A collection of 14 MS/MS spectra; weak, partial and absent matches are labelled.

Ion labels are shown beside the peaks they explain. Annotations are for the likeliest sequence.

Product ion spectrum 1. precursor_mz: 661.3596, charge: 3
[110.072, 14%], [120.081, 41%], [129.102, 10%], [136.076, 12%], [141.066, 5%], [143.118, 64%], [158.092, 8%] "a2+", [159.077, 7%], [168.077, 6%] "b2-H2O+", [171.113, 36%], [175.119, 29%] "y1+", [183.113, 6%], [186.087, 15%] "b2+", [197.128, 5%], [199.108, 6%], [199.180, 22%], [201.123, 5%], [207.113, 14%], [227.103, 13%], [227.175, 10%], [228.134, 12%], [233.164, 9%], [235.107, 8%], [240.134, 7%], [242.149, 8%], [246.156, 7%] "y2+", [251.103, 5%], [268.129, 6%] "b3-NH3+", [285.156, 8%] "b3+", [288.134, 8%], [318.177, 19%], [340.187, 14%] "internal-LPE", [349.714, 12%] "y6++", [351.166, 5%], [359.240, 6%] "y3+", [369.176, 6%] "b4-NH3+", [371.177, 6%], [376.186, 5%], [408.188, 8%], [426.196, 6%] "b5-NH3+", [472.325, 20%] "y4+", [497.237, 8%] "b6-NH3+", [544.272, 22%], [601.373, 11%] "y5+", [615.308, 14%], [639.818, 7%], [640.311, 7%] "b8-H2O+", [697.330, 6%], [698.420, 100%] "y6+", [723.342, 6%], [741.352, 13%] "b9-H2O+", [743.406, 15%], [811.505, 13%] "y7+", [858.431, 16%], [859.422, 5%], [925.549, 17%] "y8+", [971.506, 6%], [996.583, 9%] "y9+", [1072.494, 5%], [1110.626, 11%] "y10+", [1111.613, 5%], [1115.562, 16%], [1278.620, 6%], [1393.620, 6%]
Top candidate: QGVTGASGTLNANLPELLAR - 0.99
Calculated monoisotopic mass: 1981.0593 Da | Precursor mass error: -1.2 ppm | Matched intensity: 40% | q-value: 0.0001 | From protein: Tryptophan synthase (trp-3, P13228) | Measured neutral mass: 1981.057 Da

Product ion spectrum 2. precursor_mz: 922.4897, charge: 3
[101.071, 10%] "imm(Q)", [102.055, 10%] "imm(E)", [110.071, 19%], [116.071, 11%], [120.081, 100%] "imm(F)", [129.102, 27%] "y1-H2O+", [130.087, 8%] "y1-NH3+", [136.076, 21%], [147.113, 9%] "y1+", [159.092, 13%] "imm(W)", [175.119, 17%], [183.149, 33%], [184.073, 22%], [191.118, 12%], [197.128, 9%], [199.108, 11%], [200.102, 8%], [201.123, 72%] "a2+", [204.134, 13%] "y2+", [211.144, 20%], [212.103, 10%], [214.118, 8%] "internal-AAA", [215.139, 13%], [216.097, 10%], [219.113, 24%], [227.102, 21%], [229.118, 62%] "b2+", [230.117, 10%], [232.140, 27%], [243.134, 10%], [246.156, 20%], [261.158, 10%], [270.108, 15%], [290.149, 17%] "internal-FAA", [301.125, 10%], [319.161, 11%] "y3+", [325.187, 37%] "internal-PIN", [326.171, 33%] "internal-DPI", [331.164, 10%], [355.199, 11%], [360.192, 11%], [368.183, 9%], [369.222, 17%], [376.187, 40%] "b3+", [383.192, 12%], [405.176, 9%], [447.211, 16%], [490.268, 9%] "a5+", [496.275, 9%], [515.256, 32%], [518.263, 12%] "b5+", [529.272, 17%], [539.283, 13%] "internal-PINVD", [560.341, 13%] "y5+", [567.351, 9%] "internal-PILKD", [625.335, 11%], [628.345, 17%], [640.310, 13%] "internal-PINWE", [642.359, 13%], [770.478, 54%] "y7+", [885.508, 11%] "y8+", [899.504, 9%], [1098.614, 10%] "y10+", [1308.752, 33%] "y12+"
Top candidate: DIFAAAQTPINWEPINVDPILKDGK - 0.90
Calculated monoisotopic mass: 2764.4436 Da | Precursor mass error: +1.3 ppm | Matched intensity: 53% | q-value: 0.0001 | From protein: Isocitrate dehydrogenase [NAD] subunit 2, mitochondrial (tca-4, Q7S9K8) | Measured neutral mass: 2764.447 Da

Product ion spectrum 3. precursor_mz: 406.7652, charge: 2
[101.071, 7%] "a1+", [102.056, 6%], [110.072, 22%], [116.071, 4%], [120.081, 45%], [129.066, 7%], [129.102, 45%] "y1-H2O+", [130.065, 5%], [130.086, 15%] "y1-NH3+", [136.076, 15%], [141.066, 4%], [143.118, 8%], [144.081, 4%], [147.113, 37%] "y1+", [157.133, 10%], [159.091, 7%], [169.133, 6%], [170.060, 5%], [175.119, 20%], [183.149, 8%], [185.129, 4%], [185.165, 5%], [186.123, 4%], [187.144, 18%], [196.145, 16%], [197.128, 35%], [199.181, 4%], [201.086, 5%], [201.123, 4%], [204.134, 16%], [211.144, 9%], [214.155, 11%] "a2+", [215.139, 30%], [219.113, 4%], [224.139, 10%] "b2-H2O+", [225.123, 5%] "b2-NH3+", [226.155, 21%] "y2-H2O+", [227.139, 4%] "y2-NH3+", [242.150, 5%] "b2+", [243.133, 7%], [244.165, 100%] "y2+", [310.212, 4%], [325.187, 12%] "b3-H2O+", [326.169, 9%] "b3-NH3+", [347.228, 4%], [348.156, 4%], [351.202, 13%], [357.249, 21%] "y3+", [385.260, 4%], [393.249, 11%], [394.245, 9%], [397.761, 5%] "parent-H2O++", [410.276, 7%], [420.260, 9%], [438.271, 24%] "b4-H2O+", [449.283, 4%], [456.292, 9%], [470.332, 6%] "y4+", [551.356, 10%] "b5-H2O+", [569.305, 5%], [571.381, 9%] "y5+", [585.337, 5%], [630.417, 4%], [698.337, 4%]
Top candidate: QLTLLPK - 0.99
Calculated monoisotopic mass: 811.5167 Da | Precursor mass error: -1.1 ppm | Matched intensity: 45% | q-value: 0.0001 | From protein: U3 small nucleolar RNA-associated protein 10 (rbg-5, Q7RZM8) | Measured neutral mass: 811.516 Da

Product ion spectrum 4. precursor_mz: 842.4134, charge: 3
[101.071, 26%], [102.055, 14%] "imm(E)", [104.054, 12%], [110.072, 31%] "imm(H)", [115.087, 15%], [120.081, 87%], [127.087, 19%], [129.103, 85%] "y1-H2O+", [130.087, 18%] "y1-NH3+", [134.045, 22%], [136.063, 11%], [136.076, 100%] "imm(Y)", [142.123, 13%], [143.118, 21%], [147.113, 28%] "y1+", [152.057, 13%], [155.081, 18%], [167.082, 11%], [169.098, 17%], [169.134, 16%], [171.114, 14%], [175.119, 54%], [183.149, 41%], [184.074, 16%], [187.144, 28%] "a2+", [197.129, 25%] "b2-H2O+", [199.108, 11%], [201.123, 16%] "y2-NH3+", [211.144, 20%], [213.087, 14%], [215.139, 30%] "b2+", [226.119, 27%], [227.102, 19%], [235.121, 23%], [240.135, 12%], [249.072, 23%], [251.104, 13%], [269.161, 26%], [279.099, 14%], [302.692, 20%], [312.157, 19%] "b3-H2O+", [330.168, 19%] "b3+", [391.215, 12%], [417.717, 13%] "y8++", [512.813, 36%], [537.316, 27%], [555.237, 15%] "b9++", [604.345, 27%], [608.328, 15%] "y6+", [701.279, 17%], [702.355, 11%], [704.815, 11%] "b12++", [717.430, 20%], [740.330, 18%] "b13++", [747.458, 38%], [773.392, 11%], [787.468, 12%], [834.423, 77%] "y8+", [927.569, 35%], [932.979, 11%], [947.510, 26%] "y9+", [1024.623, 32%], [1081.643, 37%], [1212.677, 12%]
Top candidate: LTDYKSS[Phospho]PHVEAAVIPETTSTAK - 0.45; alternatively LTDY[Phospho]KSSPHVEAAVIPETTSTAK - 0.25; alternatively LTDYKS[Phospho]SPHVEAAVIPETTSTAK - 0.15
The fragments leave the site open.
From protein: 3-isopropylmalate dehydratase (leu-2, Q7RZ87) | Measured neutral mass: 2524.218 Da

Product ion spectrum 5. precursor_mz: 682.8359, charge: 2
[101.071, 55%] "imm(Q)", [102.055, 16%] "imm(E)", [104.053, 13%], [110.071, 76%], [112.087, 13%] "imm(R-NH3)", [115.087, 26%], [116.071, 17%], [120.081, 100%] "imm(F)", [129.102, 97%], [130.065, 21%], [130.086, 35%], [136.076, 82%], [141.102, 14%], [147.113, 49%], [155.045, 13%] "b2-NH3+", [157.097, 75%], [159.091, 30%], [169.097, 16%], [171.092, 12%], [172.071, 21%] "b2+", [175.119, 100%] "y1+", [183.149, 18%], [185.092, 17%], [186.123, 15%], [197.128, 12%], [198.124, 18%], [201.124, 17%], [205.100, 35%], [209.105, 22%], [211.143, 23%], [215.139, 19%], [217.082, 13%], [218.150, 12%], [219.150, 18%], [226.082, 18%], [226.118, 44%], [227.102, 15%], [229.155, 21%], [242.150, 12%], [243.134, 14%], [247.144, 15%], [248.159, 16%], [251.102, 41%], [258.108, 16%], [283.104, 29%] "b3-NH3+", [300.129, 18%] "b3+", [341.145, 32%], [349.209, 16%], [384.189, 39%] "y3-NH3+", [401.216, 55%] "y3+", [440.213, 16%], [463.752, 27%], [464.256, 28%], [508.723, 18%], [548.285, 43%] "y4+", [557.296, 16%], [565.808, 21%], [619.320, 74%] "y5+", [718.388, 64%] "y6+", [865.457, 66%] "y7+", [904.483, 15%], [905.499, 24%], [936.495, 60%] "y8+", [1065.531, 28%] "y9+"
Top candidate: GNQEAFVAFPER - 0.99
Calculated monoisotopic mass: 1363.6521 Da | Precursor mass error: +3.8 ppm | Matched intensity: 39% | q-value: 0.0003 | From protein: Pre-rRNA-processing protein IPI3 (NCU00560, Q7SF89) | Measured neutral mass: 1363.657 Da

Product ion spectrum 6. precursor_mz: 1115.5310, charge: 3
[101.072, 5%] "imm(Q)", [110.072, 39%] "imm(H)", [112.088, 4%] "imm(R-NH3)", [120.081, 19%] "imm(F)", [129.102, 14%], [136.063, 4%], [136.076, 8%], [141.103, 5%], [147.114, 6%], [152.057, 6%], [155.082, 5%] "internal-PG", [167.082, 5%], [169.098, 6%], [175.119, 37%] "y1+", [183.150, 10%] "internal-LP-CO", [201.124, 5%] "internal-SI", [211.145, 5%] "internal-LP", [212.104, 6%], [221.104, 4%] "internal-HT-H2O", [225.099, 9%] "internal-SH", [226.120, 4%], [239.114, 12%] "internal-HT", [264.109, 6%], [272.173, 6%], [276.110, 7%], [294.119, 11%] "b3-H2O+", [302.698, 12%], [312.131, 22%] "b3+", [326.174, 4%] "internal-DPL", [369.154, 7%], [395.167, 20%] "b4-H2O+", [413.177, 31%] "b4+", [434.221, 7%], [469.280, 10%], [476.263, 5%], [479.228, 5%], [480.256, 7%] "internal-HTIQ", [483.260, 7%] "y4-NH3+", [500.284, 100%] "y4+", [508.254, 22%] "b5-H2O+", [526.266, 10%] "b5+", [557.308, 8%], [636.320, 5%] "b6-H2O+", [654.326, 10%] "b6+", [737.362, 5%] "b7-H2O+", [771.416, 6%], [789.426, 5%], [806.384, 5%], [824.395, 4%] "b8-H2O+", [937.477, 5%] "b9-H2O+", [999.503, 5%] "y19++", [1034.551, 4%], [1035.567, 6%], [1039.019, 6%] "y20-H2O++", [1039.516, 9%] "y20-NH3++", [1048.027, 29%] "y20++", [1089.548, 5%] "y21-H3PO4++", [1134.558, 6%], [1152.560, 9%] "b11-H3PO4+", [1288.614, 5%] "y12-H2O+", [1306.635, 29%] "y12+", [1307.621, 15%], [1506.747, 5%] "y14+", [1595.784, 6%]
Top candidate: SSHTIQTSINT[Phospho]PPGLSHSLPTSATFSDPLDR - 0.80
Measured neutral mass: 3343.571 Da

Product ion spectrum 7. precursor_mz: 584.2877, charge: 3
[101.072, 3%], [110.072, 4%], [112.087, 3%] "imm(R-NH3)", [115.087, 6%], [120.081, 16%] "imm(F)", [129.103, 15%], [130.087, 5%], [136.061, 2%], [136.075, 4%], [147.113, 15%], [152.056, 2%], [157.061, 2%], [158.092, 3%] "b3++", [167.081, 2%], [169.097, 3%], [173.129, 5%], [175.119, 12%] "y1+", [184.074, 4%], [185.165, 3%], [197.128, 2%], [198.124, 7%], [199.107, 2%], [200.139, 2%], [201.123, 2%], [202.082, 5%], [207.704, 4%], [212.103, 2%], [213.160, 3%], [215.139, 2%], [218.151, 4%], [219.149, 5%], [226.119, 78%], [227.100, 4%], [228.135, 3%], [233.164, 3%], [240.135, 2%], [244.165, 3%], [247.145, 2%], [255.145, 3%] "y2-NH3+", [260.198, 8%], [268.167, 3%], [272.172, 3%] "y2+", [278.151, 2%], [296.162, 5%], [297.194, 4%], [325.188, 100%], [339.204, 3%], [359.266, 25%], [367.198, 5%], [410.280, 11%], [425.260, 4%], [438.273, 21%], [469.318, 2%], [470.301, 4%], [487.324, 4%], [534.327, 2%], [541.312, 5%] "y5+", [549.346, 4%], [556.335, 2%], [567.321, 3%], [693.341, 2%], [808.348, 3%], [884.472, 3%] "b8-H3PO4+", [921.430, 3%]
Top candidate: RASLET[Phospho]FPEVPATPR - 0.50; alternatively RAS[Phospho]LETFPEVPATPR - 0.10
The fragments leave the site open.
Measured neutral mass: 1749.841 Da

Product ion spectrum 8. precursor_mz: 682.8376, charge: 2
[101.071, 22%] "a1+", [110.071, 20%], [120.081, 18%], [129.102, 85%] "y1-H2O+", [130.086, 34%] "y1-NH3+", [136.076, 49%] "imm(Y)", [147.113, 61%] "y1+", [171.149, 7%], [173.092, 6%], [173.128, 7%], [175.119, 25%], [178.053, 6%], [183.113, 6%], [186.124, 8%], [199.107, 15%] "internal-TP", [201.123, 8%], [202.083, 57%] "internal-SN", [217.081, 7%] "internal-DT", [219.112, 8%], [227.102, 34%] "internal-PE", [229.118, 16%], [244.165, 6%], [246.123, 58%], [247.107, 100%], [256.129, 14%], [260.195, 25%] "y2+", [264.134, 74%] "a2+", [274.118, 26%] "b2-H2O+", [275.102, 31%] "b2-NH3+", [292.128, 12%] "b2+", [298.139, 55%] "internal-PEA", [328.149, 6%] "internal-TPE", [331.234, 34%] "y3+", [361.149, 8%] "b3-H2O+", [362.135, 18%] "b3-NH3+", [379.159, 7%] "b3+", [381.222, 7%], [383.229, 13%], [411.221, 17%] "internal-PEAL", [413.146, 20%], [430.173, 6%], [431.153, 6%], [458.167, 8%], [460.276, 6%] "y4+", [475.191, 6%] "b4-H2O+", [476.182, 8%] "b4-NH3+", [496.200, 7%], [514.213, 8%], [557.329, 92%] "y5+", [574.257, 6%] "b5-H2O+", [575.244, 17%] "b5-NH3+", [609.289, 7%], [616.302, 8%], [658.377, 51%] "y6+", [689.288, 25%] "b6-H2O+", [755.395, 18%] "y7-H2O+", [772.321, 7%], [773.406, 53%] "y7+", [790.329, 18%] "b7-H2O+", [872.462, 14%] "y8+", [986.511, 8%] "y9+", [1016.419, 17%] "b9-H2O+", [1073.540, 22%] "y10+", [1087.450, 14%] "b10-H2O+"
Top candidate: QYSNVDTPEALK - 0.99
Calculated monoisotopic mass: 1363.6620 Da | Precursor mass error: -1.0 ppm | Matched intensity: 72% | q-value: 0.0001 | From protein: Elongation factor 1-gamma (NCU03826, Q7S7R7) | Measured neutral mass: 1363.661 Da

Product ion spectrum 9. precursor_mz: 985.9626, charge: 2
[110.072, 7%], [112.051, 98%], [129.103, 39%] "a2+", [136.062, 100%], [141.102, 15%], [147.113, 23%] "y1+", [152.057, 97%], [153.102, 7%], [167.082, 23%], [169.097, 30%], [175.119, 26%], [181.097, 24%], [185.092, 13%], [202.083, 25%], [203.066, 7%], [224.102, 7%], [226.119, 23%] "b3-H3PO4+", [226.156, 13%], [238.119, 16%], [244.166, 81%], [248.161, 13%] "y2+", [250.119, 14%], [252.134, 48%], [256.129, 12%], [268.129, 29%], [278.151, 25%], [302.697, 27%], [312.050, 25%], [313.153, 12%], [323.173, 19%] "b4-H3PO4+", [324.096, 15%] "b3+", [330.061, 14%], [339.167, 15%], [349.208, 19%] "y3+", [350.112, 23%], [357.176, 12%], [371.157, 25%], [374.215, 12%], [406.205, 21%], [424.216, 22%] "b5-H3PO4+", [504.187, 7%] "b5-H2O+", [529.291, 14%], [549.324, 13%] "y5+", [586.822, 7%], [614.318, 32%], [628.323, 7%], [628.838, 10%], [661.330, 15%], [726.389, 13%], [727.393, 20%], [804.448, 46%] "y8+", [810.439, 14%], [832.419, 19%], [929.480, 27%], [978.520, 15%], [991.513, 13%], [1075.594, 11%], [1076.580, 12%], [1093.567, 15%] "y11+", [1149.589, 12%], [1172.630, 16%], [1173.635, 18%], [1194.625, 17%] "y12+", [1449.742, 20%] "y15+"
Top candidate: GVS[Phospho]PTPSATSTTPSATVTTK - 0.85
Calculated monoisotopic mass: 1969.9245 Da | Precursor mass error: -7.0 ppm | Matched intensity: 20% | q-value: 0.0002 | From protein: Dolichyl-diphosphooligosaccharide--protein glycosyltransferase subunit OST2 (NCU09216, Q1K6C9) | Measured neutral mass: 1969.911 Da

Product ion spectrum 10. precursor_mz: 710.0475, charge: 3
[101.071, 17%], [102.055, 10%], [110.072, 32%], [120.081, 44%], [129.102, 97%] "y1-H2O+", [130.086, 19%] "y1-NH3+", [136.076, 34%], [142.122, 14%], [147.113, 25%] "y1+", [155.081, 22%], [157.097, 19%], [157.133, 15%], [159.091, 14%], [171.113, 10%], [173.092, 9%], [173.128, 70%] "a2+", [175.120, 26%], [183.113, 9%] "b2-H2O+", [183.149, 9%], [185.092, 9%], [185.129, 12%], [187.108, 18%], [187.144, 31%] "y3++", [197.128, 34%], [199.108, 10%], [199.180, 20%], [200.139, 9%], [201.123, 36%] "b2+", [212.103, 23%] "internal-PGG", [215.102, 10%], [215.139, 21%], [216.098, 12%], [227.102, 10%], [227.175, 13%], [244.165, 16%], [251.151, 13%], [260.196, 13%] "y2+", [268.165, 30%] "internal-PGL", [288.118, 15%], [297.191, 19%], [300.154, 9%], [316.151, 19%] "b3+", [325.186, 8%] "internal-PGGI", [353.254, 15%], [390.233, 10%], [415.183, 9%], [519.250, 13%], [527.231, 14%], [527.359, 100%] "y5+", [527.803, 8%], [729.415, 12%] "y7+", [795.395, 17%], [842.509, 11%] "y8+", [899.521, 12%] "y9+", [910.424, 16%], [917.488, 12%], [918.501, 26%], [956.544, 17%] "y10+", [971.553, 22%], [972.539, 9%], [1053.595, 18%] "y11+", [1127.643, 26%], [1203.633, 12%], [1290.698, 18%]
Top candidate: TVDVNTGSLSTPGGISDPGLIK - 0.90
Calculated monoisotopic mass: 2127.1059 Da | Precursor mass error: +6.9 ppm | Matched intensity: 42% | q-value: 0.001 | From protein: Vacuolar protein sorting-associated protein 1 (NCU04100, Q7S7H9) | Measured neutral mass: 2127.121 Da

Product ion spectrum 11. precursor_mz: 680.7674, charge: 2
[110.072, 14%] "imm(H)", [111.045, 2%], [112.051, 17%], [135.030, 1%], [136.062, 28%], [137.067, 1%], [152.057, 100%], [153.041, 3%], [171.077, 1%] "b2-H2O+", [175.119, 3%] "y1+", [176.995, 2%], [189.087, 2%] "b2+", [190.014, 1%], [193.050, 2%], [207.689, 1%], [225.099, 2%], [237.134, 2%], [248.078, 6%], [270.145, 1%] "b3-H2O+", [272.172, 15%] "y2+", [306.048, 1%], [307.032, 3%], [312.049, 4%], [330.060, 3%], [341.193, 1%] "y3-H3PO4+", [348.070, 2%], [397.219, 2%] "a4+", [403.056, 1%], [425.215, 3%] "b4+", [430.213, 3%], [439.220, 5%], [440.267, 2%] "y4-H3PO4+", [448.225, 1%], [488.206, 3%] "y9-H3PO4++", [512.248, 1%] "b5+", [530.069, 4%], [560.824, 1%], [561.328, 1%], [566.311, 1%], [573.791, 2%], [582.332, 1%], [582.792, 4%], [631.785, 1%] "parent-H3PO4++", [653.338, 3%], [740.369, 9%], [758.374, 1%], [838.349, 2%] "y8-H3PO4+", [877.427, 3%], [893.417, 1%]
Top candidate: TSVHSS[Phospho]GSVS[Phospho]PR - 0.55; alternatively TSVHSSGS[Phospho]VS[Phospho]PR - 0.35; alternatively TSVHS[Phospho]SGSVS[Phospho]PR - 0.10
The fragments leave the site open.
From protein: Zn(2)-C6 fungal-type domain-containing protein (NCU01386, Q1K6Z9) | Measured neutral mass: 1359.520 Da

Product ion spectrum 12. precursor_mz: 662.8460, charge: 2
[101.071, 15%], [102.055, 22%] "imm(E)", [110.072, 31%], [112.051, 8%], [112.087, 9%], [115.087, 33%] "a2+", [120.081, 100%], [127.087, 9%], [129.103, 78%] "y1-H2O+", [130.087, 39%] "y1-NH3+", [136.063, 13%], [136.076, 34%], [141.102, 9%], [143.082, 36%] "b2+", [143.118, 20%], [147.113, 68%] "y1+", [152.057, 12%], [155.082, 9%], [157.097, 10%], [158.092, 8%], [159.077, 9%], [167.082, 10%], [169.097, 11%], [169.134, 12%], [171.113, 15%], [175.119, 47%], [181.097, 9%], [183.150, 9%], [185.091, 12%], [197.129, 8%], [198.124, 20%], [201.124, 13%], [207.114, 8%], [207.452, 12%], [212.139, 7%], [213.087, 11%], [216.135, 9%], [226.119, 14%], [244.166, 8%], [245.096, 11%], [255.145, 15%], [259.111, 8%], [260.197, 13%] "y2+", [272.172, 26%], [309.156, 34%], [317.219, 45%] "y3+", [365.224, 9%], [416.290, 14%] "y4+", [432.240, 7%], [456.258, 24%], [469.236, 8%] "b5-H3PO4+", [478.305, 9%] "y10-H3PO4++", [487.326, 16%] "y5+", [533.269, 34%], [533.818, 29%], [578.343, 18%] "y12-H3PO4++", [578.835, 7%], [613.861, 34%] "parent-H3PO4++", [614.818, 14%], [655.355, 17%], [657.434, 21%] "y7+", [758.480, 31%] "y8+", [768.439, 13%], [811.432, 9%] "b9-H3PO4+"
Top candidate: AAES[Phospho]KTGLAVGLK - 0.99
Calculated monoisotopic mass: 1323.6799 Da | Precursor mass error: -1.9 ppm | Matched intensity: 39% | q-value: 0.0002 | From protein: 60S ribosomal protein L36 (NCU03302, Q7SEP1) | Measured neutral mass: 1323.677 Da

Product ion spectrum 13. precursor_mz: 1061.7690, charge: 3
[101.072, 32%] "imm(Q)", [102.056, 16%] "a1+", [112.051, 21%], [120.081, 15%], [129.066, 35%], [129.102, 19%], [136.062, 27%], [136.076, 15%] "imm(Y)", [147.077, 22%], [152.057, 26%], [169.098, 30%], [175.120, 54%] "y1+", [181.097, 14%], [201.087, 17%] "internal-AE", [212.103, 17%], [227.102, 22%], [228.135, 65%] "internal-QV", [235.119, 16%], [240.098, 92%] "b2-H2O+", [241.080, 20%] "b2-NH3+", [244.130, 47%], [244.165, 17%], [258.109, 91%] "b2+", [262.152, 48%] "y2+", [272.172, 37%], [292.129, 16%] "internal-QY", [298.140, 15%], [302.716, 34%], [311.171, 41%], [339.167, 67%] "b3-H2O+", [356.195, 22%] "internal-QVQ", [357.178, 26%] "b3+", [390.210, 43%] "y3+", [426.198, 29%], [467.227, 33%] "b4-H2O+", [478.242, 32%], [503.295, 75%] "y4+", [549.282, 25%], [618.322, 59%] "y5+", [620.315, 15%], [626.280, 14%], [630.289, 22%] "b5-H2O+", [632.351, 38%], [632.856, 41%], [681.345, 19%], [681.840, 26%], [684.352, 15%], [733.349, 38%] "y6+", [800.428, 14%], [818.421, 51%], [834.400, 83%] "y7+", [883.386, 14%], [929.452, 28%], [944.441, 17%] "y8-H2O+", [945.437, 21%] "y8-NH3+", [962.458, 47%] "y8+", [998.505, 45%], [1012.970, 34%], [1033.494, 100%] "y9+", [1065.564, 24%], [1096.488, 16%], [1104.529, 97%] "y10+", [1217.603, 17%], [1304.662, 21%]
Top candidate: EQVQYEEDDAES[Phospho]TQM[Oxidation]SLAAQTDDIQSR - 0.55; alternatively EQVQYEEDDAEST[Phospho]QM[Oxidation]SLAAQTDDIQSR - 0.30; alternatively EQVQYEEDDAESTQM[Oxidation]S[Phospho]LAAQTDDIQSR - 0.15
The fragments leave the site open.
From protein: Eukaryotic translation initiation factor 3 subunit L (NCU06279, Q7SB62) | Measured neutral mass: 3182.285 Da

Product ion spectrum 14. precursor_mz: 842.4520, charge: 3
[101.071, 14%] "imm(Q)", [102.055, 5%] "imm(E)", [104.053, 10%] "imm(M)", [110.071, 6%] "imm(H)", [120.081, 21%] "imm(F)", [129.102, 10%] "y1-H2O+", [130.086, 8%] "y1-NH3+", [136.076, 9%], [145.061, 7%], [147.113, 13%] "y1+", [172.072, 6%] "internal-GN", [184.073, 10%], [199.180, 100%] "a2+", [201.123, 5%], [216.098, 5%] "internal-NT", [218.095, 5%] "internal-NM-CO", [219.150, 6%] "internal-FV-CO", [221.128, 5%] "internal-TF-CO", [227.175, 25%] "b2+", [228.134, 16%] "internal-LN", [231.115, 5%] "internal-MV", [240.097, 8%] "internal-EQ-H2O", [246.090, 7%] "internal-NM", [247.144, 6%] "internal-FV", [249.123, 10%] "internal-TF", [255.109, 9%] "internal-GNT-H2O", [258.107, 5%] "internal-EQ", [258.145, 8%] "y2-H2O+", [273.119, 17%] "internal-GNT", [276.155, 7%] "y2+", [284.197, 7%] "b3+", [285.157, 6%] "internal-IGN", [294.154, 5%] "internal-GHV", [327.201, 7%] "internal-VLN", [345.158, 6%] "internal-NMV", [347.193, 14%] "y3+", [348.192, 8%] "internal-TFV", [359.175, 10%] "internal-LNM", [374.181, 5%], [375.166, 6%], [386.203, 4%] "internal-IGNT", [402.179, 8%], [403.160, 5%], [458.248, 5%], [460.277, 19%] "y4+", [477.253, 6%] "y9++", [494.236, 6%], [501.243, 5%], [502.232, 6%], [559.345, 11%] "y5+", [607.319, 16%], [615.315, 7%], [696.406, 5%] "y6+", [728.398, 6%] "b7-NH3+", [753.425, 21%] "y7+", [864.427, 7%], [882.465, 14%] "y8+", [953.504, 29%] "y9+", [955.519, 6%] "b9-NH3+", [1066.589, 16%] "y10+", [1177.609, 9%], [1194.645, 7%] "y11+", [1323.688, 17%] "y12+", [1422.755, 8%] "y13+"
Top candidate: LIGNTFVLNMVEQLAEGHVLAEK - 0.99
Calculated monoisotopic mass: 2524.3359 Da | Precursor mass error: -0.7 ppm | Matched intensity: 83% | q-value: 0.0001 | From protein: 6-phosphogluconate dehydrogenase 2 (NCU11370, A7UX45) | Measured neutral mass: 2524.334 Da

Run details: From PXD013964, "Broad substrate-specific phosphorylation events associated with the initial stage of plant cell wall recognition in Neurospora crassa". The origin of the sample is Neurospora crassa. Enzyme: trypsin. Tandem mass spectra were obtained on Q Exactive.